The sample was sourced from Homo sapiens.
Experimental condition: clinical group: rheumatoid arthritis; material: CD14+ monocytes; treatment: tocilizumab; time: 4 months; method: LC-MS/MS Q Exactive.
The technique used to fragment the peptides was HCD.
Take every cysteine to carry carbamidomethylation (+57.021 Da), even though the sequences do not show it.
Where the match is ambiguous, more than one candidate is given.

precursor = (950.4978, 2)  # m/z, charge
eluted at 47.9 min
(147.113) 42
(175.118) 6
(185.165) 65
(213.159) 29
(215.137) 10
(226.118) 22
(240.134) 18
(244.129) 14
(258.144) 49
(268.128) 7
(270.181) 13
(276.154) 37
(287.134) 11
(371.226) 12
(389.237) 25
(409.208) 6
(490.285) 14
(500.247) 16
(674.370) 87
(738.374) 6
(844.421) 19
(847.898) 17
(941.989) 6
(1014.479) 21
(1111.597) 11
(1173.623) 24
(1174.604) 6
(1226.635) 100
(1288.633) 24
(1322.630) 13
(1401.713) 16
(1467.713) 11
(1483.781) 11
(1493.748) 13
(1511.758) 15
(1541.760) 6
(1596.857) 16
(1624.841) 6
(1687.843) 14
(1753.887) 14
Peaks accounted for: 147.113 = y(1) +K, 276.154 = y(2) +E, 389.237 = y(3) +I, 490.285 = y(4) +T, 674.370 = y(6) +PS, 1173.623 = y(10), 1288.633 = y(11) +D, 1401.713 = y(12) +I, 1687.843 = y(15) +GTQ, 844.421 = y(15) 2+, 213.159 = b(2) +LV, 270.181 = b(3) +G, 371.226 = b(4) +T, 1111.597 = b(10), 1226.635 = b(11) +D, 1511.758 = b(14) +PST, 1624.841 = b(15) +I, 1753.887 = b(16) +E, 258.144 = y(2)-H2O, 1493.748 = b(14)-H2O, 185.165 = a(2), 1596.857 = a(15), 941.989 = parent-NH3 2+, 215.137 = TI internal, 287.134 = GTQ internal, 500.247 = DLRD internal
Best candidate: LVGTQIDLRDDPSTIEK
Confidence in the match: probable
Modified residues: none
Molecular formula: C81H138N22O30
Monoisotopic mass: 1898.9949 Da
Precursor error: -7.3 ppm
Residues the ladder does not order: L1-V2, L8-D10, P12-S13